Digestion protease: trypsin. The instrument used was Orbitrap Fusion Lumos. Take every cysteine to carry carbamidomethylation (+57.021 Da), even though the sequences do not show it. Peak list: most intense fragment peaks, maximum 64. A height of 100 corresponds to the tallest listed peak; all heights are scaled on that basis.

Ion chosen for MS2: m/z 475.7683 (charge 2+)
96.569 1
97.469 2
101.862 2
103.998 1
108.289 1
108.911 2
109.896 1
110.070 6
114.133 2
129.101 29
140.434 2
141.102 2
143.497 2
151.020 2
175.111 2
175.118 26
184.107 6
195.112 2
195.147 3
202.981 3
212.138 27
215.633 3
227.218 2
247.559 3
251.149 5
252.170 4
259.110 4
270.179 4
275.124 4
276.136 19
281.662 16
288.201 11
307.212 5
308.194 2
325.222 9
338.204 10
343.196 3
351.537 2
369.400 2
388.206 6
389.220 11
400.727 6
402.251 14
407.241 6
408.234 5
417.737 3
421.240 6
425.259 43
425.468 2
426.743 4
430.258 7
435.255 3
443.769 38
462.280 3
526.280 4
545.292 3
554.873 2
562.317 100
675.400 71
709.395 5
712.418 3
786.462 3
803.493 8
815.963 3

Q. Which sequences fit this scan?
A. M[Oxidation]KIHHLR
Conf.: high, 99%

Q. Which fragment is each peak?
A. 175.12 = y1; 288.20 = y2; 425.26 = y3; 562.32 = y4; 281.66 = y4++; 675.40 = y5; 338.20 = y5++; 803.49 = y6; 402.25 = y6++; 276.14 = b2; 389.22 = b3; 526.28 = b4; 408.23 = y3-NH3; 545.29 = y4-NH3; 786.46 = y6-NH3; 212.14 = b2-CH4SO; 259.11 = b2-NH3; 325.22 = b3-CH4SO; 462.28 = b4-CH4SO; 712.42 = b6-CH4SO; 443.77 = precursor-CH4SO++; 251.15 = int. IH; 275.12 = int. HH; 388.21 = int. IHH; 110.07 = imm H

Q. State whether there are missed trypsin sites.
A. Uncut after K2; total 1.

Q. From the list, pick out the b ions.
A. b2, b3 and b4.

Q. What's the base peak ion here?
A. The signal at m/z 562.317 corresponds to y4, namely the last 4 residues (HHLR), charge 1+.

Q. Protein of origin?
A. Beta-lactamase domain protein (Fjoh_4971, A5FA02), residues 1 to 7.